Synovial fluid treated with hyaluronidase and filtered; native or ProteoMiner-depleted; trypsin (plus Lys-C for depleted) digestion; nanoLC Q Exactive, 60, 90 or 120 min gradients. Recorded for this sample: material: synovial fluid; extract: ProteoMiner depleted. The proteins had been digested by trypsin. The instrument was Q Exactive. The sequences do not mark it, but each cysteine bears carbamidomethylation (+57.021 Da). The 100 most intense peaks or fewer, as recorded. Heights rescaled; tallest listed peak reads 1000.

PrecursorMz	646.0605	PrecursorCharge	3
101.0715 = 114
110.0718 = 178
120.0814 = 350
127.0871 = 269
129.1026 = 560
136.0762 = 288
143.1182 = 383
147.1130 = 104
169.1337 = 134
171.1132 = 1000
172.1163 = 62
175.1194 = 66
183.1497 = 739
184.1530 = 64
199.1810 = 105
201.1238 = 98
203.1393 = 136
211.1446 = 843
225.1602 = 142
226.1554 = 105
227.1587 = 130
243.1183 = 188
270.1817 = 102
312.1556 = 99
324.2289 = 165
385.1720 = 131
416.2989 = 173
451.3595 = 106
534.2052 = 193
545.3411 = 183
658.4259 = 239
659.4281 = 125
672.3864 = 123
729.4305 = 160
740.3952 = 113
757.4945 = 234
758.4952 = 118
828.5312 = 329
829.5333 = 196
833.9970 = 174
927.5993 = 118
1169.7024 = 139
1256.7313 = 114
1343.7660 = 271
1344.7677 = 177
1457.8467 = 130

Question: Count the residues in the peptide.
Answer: It has 19 residues.

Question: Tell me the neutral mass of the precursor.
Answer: It comes to 1935.160 Da, via (m/z − 1.00728) × 3.

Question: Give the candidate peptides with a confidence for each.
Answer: {"VAVPLLSSGGQVAVLELRK": "confident"}

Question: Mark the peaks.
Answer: 171.1132 = b2, 129.1026 = y1-H2O, 143.1182 = a2, 828.5312 = y7, 1343.7660 = y13, 658.4259 = y5, 757.4945 = y6, 829.5333 = y7 M+1, 545.3411 = y4, 1344.7677 = y13 M+1, 833.9970 = y16^2, 416.2989 = y3, 324.2289 = int PLL, 1169.7024 = y11, 659.4281 = y5 M+1, 672.3864 = y13^2, 758.4952 = y6 M+1, 927.5993 = y8, 101.0715 = immonium Q, 1256.7313 = y12, 147.1130 = y1, 270.1817 = b3, 172.1163 = b2 M+1

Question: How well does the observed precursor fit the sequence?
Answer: Taking 646.0578 as the calculated m/z, the error equals +4.1 ppm.

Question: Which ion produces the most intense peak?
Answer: m/z: 171.1132 | Ion: b2 | Description: the first 2 residues (VA), charge 1+

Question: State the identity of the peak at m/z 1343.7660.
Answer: The annotation at m/z 1343.7660 is y13, which stands for the last 13 residues (SSGGQVAVLELRK), charge 1+.